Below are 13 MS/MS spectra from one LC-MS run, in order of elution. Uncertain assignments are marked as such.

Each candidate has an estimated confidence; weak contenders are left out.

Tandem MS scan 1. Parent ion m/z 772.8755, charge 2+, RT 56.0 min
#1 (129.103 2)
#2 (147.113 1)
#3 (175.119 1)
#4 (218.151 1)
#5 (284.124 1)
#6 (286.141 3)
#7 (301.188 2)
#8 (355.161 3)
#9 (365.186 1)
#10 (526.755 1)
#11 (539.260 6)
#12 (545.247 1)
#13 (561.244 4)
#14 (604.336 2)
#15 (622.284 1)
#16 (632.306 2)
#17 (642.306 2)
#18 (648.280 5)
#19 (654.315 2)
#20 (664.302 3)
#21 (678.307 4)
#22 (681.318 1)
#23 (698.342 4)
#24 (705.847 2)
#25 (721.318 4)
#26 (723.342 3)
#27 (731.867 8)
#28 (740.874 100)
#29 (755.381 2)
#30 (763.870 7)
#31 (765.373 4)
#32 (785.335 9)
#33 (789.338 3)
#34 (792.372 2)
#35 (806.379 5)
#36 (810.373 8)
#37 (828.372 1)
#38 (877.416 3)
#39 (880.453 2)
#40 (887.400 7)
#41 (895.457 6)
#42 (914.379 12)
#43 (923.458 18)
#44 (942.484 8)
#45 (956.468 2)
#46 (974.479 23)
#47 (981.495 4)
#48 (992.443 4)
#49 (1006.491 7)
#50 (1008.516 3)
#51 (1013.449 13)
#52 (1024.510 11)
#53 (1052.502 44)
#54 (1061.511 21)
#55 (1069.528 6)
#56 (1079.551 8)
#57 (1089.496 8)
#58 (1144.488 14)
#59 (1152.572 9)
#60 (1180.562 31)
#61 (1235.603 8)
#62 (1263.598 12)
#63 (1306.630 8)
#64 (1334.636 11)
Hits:
#1 DN[Ammonia-loss]GIRPSSLEQM[Oxidation]AK [0.70]
Assignments: 740.87 -> parent-CH4SO++, 1052.50 -> b10+, 1180.56 -> b11+, 923.46 -> b9+, 1263.60 -> b12-CH4SO+, 1334.64 -> b13-CH4SO+, 1024.51 -> a10+, 1152.57 -> a11+, 942.48 -> y9-CH4SO+, 810.37 -> b8+, 763.87 -> parent-H2O++, 1006.49 -> y9+, 539.26 -> b5+, 723.34 -> b7+, 664.30 -> b12++, 792.37 -> b8-H2O+, 301.19 -> y3-CH4SO+, 642.31 -> internal PSSLEQ, 129.10 -> y1-H2O+, 218.15 -> y2+, 526.76 -> b10++, 147.11 -> y1+, 365.19 -> y3+, 622.28 -> y5+

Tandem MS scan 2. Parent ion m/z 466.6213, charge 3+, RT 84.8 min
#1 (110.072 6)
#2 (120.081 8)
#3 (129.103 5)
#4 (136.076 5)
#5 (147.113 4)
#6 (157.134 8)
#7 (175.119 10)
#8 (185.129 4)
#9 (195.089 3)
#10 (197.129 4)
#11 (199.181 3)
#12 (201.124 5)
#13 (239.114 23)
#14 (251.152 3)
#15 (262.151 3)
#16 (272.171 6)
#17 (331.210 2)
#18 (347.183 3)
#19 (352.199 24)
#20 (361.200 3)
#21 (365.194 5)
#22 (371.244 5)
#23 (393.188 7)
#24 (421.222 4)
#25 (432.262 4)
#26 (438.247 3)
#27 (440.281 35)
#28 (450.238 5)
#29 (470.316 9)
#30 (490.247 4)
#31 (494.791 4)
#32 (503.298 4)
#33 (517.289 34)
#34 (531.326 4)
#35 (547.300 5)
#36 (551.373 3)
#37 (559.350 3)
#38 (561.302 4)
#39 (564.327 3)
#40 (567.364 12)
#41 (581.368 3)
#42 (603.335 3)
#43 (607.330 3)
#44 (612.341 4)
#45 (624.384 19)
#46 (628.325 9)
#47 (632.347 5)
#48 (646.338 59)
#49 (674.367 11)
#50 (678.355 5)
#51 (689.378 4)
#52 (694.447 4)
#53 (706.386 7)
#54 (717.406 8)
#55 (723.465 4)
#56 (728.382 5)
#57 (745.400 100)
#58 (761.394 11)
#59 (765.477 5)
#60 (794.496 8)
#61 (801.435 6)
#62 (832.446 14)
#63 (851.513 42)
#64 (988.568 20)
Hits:
#1 IPVVHGGIGPVVPR as its M+1 isotope [0.99]
Modified residues: none
Bond coverage: 9 of 13
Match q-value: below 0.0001
Stretches of unproven order: I1-V4, G7-I8
Assignments: 851.51 -> y9+, 988.57 -> y10+, 624.38 -> y6+, 567.36 -> y5+, 175.12 -> y1+, 470.32 -> y4+, 794.50 -> y8+, 110.07 -> immonium H, 272.17 -> y2+, 547.30 -> internal PVVHGG, 371.24 -> y3+, 365.19 -> internal HGGI, 494.79 -> y10++

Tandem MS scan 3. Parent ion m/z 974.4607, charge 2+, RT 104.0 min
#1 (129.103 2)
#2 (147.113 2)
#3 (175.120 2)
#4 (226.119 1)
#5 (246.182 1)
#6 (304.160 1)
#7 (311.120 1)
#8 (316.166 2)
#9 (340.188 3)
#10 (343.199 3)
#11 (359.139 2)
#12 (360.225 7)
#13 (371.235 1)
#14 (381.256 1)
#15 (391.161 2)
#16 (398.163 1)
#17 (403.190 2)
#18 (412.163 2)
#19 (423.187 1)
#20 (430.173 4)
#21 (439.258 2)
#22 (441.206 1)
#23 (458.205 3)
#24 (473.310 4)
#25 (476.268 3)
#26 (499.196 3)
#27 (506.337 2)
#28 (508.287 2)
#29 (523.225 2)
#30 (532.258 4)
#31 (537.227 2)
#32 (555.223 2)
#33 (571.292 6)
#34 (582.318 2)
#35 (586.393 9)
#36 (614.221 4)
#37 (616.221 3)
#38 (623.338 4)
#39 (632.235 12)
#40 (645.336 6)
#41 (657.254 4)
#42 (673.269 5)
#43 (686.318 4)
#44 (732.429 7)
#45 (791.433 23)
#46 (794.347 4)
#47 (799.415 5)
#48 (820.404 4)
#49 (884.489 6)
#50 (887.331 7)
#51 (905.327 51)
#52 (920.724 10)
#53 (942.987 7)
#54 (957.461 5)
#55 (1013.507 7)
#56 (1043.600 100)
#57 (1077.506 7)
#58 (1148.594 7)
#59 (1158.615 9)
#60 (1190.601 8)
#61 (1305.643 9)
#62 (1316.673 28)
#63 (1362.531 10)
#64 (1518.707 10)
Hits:
#1 C[Pyro-carbamidomethyl]KGTSDSADPC[Carbamidomethyl]TVLINVK [0.70]
Assignments: 1043.60 -> y9+, 905.33 -> b9+, 1316.67 -> y12+, 632.24 -> b6+, 1362.53 -> b13+, 586.39 -> y5+, 1158.62 -> y10+, 360.23 -> y3+, 887.33 -> b9-H2O+, 571.29 -> y10-NH3++, 473.31 -> y4+, 614.22 -> b6-H2O+, 430.17 -> b4+, 499.20 -> b5-H2O+, 458.21 -> internal PC[Carbamidomethyl]TV, 343.20 -> y3-NH3+, 129.10 -> y1-H2O+, 359.14 -> internal PC[Carbamidomethyl]T, 412.16 -> b4-H2O+, 147.11 -> y1+, 311.12 -> b3-H2O+, 246.18 -> y2+

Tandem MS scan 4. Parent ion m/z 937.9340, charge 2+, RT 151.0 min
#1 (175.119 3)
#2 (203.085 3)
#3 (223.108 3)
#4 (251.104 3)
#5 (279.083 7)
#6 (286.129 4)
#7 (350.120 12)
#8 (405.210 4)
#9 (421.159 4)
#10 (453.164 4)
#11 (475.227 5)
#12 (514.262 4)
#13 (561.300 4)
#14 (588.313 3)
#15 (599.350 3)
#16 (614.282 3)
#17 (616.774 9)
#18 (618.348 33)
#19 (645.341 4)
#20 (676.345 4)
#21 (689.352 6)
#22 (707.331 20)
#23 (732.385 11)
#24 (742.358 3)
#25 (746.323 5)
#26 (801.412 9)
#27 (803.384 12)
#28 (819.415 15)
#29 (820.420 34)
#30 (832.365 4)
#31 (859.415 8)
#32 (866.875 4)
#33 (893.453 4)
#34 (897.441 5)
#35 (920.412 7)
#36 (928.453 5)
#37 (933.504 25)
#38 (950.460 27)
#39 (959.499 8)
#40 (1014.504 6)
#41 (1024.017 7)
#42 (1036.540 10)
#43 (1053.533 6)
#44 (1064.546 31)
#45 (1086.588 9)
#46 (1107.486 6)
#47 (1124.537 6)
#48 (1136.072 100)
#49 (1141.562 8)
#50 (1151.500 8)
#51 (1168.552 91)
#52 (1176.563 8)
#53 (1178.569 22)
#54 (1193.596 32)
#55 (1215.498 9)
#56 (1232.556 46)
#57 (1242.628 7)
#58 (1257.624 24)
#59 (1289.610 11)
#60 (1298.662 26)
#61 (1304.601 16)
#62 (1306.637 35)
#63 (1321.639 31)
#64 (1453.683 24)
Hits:
#1 MM[Oxidation]AAFQDIMSNPSSISK as its M+1 isotope [0.60]
#2 M[Oxidation]MAAFQDIMSNPSSISK as its M+1 isotope [0.35]
Too few site-determining ions to place the modification firmly.
Assignments, assuming the first: 1306.64 -> y12+, 820.42 -> y8+ isotope, 618.35 -> y6+, 950.46 -> y9+, 1453.68 -> y13+, 1178.57 -> y11+, 819.42 -> y8+, 350.12 -> b3+, 732.39 -> y7+, 1289.61 -> y12-NH3+, 801.41 -> y8-H2O+, 279.08 -> b2+, 421.16 -> b4+

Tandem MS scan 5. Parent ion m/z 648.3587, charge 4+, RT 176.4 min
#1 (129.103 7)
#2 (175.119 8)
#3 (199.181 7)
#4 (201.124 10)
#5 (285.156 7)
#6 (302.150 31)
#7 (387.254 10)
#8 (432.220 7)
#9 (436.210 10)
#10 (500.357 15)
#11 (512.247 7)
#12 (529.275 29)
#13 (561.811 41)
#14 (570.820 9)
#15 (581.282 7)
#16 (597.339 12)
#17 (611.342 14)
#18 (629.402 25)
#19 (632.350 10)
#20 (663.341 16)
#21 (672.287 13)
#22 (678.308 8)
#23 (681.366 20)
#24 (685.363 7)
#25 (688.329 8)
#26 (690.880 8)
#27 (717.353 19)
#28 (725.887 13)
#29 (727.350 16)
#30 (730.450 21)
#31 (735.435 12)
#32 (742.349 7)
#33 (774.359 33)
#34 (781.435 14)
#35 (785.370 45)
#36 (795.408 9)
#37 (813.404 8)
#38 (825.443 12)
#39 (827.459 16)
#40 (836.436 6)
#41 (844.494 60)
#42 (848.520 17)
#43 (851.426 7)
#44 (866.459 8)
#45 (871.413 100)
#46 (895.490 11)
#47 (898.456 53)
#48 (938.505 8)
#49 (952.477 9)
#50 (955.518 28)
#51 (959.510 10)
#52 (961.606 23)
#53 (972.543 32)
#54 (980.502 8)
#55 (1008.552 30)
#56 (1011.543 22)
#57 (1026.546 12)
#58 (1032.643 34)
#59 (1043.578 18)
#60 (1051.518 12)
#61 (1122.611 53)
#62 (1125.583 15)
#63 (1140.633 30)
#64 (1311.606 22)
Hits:
#1 KLHW[Dioxidation]LANLGGVASAPAQNTELVLR [0.80]
Assignments: 844.49 -> y7+, 1122.61 -> b10+, 561.81 -> b10++, 972.54 -> y8+, 1008.55 -> b8+, 1140.63 -> y10+, 955.52 -> y8-NH3+, 629.40 -> y5+, 730.45 -> y6+, 681.37 -> b13-H2O++, 1043.58 -> y9+, 827.46 -> y7-NH3+, 500.36 -> y4+, 781.44 -> b6+, 611.34 -> b11++, 725.89 -> b14++, 597.34 -> y11-H2O++, 1026.55 -> y9-NH3+, 895.49 -> b7+, 570.82 -> y10++, 175.12 -> y1+, 512.25 -> internal PAQNT, 285.16 -> internal NLG, 685.36 -> y13++

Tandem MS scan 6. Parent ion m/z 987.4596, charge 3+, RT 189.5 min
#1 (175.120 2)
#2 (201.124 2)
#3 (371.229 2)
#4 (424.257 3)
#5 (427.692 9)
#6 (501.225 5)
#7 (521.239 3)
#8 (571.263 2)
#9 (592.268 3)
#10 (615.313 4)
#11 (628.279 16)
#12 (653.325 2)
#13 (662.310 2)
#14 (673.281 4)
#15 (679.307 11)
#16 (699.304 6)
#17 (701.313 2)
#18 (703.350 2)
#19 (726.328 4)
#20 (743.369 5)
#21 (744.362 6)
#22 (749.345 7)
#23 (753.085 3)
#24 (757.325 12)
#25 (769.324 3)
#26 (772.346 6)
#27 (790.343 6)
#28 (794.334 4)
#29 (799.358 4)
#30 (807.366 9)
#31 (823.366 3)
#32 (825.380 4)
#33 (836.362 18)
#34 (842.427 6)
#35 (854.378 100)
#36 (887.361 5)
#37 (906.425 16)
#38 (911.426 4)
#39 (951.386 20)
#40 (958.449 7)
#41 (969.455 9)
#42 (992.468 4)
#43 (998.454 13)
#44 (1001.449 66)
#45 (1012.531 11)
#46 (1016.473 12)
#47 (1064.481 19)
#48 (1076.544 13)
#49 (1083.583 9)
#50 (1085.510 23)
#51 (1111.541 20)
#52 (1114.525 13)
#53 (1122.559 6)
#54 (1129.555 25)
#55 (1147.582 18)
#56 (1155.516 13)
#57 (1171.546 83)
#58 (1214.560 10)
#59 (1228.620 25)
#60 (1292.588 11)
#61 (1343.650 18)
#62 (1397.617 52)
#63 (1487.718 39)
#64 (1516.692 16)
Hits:
#1 EVYEAVTHSLVDGDC[Carbamidomethyl]IGIFPEGGSHDR as its M+1 isotope [0.99]
Modified residues: carbamidomethylation on C15
Bond coverage: 13 of 26
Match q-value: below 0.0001
Stretches of unproven order: E1-A5, V6-S9, G13-I16, G23-D26
Assignments: 854.38 -> y8+, 1171.55 -> y11+, 1001.45 -> y9+, 1129.56 -> b10+, 1228.62 -> b11+, 1111.54 -> b10-H2O+, 1343.65 -> b12+, 836.36 -> y8-H2O+, 628.28 -> y6+, 998.45 -> b9-H2O+, 1114.53 -> y10+, 757.33 -> y7+, 1016.47 -> b9+, 1214.56 -> b23-H2O++, 427.69 -> y8++, 749.35 -> b14-H2O++, 501.23 -> y9++, 911.43 -> b8-H2O+, 592.27 -> b5+, 201.12 -> a2+, 571.26 -> y5+, 175.12 -> y1+

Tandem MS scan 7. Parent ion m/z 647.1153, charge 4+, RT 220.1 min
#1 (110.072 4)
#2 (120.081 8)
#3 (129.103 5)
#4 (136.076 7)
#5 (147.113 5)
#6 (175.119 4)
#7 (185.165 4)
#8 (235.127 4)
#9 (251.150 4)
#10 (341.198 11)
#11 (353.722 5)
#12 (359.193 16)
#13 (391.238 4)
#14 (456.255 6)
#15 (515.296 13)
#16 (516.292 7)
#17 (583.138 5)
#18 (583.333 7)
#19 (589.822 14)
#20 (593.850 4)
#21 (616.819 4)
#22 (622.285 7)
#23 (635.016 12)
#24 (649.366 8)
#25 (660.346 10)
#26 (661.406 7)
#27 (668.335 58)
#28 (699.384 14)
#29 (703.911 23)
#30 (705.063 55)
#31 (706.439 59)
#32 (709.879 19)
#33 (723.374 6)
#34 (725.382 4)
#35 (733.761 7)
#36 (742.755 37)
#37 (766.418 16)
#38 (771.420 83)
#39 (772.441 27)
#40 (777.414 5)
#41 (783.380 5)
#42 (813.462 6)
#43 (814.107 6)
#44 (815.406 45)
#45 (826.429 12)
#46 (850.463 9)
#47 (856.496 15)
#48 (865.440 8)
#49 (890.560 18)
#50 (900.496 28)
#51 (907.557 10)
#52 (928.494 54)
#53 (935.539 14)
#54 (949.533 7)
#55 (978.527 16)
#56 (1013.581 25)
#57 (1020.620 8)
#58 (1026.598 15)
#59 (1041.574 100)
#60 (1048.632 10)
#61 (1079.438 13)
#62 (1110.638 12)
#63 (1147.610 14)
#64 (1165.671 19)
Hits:
#1 RGELPDFLLHLQAQQRPLLPDK as its M+1 isotope [0.99]
Modified residues: none
Bond coverage: 11 of 21
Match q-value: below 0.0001
Stretches of unproven order: R1-L4, P5-D6, L11-Q12, A13-R16, P17-L18, P20-D21
Assignments: 1041.57 -> b9+, 668.34 -> b6+, 705.06 -> b18+++, 928.49 -> b8+, 815.41 -> b7+, 742.76 -> b19+++, 900.50 -> a8+, 772.44 -> y13++, 1013.58 -> a9+, 703.91 -> y12++, 1165.67 -> y10+, 359.19 -> y3+, 589.82 -> b10++, 515.30 -> y13+++, 635.02 -> b16+++, 120.08 -> immonium F, 583.33 -> y10++, 456.26 -> b4+, 129.10 -> y1-H2O+, 147.11 -> y1+, 251.15 -> internal LH, 110.07 -> immonium H

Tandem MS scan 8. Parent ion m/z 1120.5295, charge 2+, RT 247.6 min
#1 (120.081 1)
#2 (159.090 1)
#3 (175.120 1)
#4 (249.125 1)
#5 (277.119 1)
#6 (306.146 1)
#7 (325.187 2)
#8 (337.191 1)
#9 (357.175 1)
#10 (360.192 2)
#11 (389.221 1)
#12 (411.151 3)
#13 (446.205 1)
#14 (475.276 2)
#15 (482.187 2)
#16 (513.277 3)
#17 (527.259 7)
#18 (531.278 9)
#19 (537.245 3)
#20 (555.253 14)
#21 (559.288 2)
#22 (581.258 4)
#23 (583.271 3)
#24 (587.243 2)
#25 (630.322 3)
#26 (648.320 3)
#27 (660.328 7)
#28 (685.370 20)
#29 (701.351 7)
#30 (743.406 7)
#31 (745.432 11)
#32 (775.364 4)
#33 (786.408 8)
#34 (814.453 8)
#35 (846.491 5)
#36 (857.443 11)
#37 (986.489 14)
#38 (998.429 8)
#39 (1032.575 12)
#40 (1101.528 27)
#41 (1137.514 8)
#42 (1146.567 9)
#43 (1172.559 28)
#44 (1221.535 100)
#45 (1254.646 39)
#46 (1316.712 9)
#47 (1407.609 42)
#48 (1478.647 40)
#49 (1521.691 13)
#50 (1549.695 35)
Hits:
#1 TFGLSALAAWPDYADEPTDAK as its M+1 isotope [0.90]
Modified residues: none
Bond coverage: 9 of 20
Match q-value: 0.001
Stretches of unproven order: T1-F2, L4-L7, P11-A14, P17-K21
Assignments: 1221.54 -> y11+, 1407.61 -> y12+, 1478.65 -> y13+, 1549.70 -> y14+, 531.28 -> y5+, 814.45 -> b9-H2O+, 660.33 -> y6+, 743.41 -> b8-H2O+, 775.36 -> y7+, 513.28 -> y5-H2O+, 559.29 -> b6-H2O+, 159.09 -> immonium W, 249.13 -> b2+, 120.08 -> immonium F, 306.15 -> b3+

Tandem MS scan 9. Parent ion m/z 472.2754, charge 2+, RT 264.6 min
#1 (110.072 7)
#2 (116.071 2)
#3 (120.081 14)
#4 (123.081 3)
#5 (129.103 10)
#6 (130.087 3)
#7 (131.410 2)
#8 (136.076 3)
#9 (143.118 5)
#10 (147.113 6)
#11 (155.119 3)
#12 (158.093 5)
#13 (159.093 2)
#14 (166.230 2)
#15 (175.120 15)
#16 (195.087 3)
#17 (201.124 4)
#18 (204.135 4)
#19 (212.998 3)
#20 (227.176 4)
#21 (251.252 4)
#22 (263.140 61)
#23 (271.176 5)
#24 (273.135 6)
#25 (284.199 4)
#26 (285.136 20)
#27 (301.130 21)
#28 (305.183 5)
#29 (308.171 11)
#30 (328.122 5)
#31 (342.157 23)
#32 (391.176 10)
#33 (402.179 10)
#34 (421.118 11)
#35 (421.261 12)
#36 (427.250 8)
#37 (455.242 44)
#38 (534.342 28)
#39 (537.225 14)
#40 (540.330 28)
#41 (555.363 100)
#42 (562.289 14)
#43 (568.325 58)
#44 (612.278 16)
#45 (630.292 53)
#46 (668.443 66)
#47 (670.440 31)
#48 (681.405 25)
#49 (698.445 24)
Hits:
#1 FHGLLLPF [0.95]
Modified residues: none
Bond coverage: 5 of 7
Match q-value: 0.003
Stretches of unproven order: F1-H2, P7-F8
Assignments: 263.14 -> y2+, 568.33 -> b5+, 455.24 -> b4+, 540.33 -> a5+, 681.41 -> b6+, 342.16 -> b3+, 285.14 -> b2+, 120.08 -> immonium F, 308.17 -> internal HGL, 110.07 -> immonium H, 284.20 -> internal GLL

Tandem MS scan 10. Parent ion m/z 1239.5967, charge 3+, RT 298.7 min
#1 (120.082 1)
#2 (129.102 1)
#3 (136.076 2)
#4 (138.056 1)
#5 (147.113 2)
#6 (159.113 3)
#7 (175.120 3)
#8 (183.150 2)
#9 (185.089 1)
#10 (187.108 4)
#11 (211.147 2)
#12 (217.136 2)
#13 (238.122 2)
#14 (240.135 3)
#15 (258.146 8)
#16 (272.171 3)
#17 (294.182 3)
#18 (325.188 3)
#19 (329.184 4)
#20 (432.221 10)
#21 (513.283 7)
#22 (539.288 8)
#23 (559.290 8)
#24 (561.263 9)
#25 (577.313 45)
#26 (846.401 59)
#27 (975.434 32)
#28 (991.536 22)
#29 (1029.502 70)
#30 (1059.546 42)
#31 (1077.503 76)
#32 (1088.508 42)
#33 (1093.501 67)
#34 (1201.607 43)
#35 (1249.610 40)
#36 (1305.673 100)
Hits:
#1 SVAAN[Deamidated]LC[Carbamidomethyl]EELLQVYSDHQQQQALLEGLDEQER as its M+2 isotope [0.25]
#2 SVAANLC[Carbamidomethyl]EELLQVYSDHQQQQALLEGLDEQER as its M+3 isotope [0.25]
#3 SVAANLC[Carbamidomethyl]EELLQVYSDHQQQ[Deamidated]QALLEGLDEQER as its M+2 isotope [0.10]
#4 SVAANLC[Carbamidomethyl]EELLQVYSDHQQQQ[Deamidated]ALLEGLDEQER as its M+2 isotope [0.10]
Deamidation and a 13C precursor both add about 1 Da.
Assignments, assuming the first: 846.40 -> y7+, 1201.61 -> y10+, 1088.51 -> b10+, 975.43 -> y8+, 432.22 -> y3+, 561.26 -> y4+, 258.15 -> b3+, 539.29 -> b6-H2O+, 187.11 -> b2+, 329.18 -> b4+, 175.12 -> y1+, 159.11 -> a2+, 240.14 -> b3-H2O+, 136.08 -> immonium Y

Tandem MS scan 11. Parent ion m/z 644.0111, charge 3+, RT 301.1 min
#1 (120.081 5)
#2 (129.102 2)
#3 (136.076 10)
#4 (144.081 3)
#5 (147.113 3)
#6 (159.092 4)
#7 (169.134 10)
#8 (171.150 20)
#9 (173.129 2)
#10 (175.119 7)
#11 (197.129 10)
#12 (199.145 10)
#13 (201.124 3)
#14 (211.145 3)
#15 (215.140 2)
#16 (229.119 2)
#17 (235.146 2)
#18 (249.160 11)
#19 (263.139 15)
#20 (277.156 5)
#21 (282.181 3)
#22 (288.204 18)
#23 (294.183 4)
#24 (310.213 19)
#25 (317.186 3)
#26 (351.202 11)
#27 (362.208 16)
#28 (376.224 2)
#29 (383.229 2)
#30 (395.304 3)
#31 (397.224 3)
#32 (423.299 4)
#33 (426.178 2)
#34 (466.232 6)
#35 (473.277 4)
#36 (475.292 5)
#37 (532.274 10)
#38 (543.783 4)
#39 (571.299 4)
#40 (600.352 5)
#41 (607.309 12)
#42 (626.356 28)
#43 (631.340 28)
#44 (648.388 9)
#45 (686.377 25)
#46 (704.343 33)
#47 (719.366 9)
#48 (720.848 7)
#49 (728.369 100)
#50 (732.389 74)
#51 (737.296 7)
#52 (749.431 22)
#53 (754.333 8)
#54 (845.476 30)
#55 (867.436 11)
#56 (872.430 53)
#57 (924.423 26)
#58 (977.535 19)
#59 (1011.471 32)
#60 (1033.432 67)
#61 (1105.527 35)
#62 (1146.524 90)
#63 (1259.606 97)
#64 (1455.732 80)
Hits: none found

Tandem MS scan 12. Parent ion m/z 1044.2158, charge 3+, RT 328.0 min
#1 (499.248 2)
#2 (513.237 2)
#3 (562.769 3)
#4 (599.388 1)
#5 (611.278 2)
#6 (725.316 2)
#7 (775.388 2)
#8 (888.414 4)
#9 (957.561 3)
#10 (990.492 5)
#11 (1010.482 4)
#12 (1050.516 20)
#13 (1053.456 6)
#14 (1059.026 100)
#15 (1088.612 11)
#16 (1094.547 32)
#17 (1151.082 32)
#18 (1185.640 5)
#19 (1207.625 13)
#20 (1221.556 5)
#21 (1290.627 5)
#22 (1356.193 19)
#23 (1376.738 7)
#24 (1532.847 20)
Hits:
#1 AAFEPSLLLAPPFGAGLFPGADDRVEATGSR as its M+1 isotope [0.60]
Assignments: 1059.03 -> y21++, 1094.55 -> y22++, 1151.08 -> y23++, 1050.52 -> y21-NH3++, 1356.19 -> y27++, 1207.63 -> y24++, 990.49 -> y9+, 1010.48 -> y20++

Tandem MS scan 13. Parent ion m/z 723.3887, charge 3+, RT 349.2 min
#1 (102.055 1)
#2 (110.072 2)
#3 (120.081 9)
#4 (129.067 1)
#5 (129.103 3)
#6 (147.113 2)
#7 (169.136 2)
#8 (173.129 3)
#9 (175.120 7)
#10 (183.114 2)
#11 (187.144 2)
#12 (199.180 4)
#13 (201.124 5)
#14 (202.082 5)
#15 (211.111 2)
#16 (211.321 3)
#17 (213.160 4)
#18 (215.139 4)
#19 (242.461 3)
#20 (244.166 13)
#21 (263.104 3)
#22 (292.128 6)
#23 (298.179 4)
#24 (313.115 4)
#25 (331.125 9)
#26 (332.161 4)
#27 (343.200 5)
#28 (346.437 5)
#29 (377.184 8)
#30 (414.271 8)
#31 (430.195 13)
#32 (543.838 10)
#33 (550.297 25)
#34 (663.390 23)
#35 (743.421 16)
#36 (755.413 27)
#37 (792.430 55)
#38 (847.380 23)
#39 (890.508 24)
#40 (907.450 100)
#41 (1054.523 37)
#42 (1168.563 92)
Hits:
#1 VLTQFPSLLNFDELEFVR as its M+1 isotope [0.90]
Modified residues: none
Bond coverage: 8 of 17
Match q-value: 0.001
Stretches of unproven order: V1-L2, T3-L9, E15-V17
Assignments: 907.45 -> y7+, 1168.56 -> y9+, 792.43 -> y6+, 1054.52 -> y8+, 755.41 -> b7-H2O+, 550.30 -> y4+, 663.39 -> y5+, 120.08 -> immonium F, 377.18 -> internal TQF, 175.12 -> y1+, 343.20 -> internal LTQ, 201.12 -> internal SL, 298.18 -> internal PSL, 213.16 -> b2+, 332.16 -> internal FPS, 215.14 -> internal LT, 173.13 -> internal SL-CO, 263.10 -> internal FD, 183.11 -> internal SL-H2O, 187.14 -> internal LT-CO, 102.06 -> immonium E

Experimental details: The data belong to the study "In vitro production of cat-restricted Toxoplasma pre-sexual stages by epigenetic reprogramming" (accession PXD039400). Organisms in this study: Homo sapiens and Toxoplasma gondii RH. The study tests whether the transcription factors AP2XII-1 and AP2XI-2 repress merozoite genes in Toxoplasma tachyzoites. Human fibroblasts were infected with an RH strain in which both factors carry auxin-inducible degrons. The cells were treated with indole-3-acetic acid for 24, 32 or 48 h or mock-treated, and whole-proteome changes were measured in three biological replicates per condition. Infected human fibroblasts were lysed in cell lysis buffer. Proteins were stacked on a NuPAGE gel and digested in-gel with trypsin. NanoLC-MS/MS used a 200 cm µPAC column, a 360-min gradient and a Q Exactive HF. Recorded for this sample: strain: RH AP2XII-1 mAID / AP2XI-2 mAID; material: infected human foreskin fibroblast cells; genotype: AP2XII-1 and AP2XI-2 conditional double knockdown (auxin-inducible degron); treatment: indole-3-acetic acid (AP2 depletion); time: 48 h; medium: DMEM with 10% fetal bovine serum. Digestion of the proteins employed trypsin. MS used: Q Exactive HF.